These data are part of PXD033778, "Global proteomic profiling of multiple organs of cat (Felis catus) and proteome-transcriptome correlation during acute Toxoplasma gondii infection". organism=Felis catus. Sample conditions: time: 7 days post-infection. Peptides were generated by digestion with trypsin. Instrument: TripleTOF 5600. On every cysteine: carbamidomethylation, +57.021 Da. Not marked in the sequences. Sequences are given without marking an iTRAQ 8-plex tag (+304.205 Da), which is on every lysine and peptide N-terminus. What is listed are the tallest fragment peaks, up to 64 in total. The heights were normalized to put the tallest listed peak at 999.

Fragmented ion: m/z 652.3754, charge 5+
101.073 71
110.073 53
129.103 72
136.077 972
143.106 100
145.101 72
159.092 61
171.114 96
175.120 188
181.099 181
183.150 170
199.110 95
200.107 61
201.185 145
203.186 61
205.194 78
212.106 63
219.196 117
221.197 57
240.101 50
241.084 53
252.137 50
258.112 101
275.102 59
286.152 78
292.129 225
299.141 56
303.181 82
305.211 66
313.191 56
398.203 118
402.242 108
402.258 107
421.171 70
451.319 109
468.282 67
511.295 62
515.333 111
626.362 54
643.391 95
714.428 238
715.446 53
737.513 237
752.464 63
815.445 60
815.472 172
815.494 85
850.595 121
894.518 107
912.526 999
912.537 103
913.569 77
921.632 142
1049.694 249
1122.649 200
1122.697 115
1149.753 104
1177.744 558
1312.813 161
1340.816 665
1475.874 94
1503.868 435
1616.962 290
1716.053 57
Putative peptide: KLAQQYYLVYQEPIPTAQLVQR
Est. probability: 0.99
Monoisotopic mass: 3256.8433 Da | Precursor mass error: -0.8 ppm | Matched intensity: 75% | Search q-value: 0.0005 | Source protein: Proteasome subunit alpha type (PSMA2, A0ABI7XCI5) | Protein positions: 92-113 | Neutral mass: 3256.841 Da | Order taken from the database: Y10-Q11, P13-I14
What each peak is: 912.53 is y8, 136.08 is imm. Y, 1340.82 is b6, 1177.74 is b5, 1503.87 is b7, 1616.96 is b8, 1049.69 is b4, 714.43 is y6, 737.51 is b1, 292.13 is internal QY, 1122.65 is y10, 175.12 is y1, 181.10 is internal PT-H2O, 815.47 is y7, 1312.81 is a6, 921.63 is b3, 850.60 is b2, 398.20 is internal PTAQ, 515.33 is y4, 402.24 is y3, 894.52 is y8-H2O, 1149.75 is a5, 171.11 is internal PT-CO, 199.11 is internal PT, 643.39 is y5, 1475.87 is a7, 303.18 is y2, 286.15 is y2-NH3, 421.17 is internal YQE, 305.21 is intact tag, 1716.05 is b9, 626.36 is y11^2